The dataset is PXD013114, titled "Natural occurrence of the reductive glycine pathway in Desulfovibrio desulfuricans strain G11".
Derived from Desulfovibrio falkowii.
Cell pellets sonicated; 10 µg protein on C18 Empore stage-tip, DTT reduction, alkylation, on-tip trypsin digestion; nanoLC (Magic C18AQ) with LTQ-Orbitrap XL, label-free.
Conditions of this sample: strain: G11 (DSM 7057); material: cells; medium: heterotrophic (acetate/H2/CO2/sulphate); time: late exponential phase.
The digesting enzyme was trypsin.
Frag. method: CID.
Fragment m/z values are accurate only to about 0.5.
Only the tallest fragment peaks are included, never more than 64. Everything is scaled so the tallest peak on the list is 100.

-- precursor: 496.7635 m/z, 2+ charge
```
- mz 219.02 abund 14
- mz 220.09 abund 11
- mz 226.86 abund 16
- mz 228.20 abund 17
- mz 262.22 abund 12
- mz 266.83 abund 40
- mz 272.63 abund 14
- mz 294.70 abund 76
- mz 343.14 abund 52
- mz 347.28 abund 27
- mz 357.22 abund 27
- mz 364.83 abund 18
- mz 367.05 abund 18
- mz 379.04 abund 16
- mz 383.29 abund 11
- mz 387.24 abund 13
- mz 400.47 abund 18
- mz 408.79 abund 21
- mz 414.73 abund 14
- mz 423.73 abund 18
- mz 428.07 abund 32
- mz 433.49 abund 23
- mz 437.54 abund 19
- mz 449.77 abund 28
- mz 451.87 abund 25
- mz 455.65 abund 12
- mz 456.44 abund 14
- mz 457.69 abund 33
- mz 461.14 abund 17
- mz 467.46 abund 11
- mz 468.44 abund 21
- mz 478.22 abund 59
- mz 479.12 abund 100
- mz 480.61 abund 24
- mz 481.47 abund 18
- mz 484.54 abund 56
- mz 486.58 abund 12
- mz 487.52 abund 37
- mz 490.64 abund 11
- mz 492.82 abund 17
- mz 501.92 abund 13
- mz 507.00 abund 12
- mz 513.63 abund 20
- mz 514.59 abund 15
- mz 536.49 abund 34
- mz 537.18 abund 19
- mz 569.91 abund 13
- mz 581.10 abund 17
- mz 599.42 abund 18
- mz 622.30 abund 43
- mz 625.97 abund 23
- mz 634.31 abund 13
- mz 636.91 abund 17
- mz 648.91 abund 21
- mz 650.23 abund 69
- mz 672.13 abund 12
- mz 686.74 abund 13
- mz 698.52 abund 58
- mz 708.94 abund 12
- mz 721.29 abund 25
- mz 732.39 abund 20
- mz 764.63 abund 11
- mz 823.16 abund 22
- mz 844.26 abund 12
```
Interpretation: YMELIAPR
Est. probability: 0.95
Next best: none found
Explained intensity: 17%
Bonds covered: 4 of 7
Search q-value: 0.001
Protein: Glutamate-1-semialdehyde 2,1-aminomutase (hemL, A0ABQ0E4Y6)
Species: Desulfovibrio falkowii
Order not shown by the fragments: Y1-M2, E3-L4, P7-R8
Labelled peaks: 650.23 b5, 698.52 y6, 343.14 y3, 487.52 prec-H2O++, 721.29 b6, 537.18 b4